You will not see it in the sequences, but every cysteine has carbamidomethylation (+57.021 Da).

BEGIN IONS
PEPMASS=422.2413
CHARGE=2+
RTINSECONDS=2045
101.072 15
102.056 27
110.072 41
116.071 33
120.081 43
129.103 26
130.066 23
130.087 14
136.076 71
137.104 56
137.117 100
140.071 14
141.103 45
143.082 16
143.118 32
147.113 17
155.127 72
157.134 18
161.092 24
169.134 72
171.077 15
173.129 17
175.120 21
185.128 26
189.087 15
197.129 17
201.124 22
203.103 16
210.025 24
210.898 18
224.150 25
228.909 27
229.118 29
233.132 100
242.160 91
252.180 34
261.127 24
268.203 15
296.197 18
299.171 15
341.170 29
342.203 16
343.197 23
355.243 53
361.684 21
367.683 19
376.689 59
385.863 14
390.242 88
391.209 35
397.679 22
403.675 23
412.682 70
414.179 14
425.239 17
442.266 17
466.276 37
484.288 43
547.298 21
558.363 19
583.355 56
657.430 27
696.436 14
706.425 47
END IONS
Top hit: M(+15.99)LVELSK(+8.01) (99%)
Modified residues: oxidation on M1 and a heavy SILAC label on K7
Molecular formula: C30[13C]6H66N6[15N]2O12S
Precursor mass error: +2.1 ppm
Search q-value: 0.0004
Measured neutral mass: 842.468 Da
Order taken from the database: none
What each peak is: y1 +K(+8.01) at 155.127; y2 +S at 242.160; y3 +L at 355.243; y4 +E at 484.288; y5 +V at 583.355; y6 +L at 696.436; b2 +M(+15.99)L at 261.127; y1-H2O at 137.117; y2-H2O at 224.150; y4-H2O at 466.276; b2-CH4SO at 197.129; b3-CH4SO at 296.197; b4-CH4SO at 425.239; a2 at 233.132; precursor-CH4SO++ at 390.242; int(LVE) at 342.203; immonium E at 102.056

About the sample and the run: Digest: trypsin. Precursors were fragmented using HCD; instrument: Q Exactive.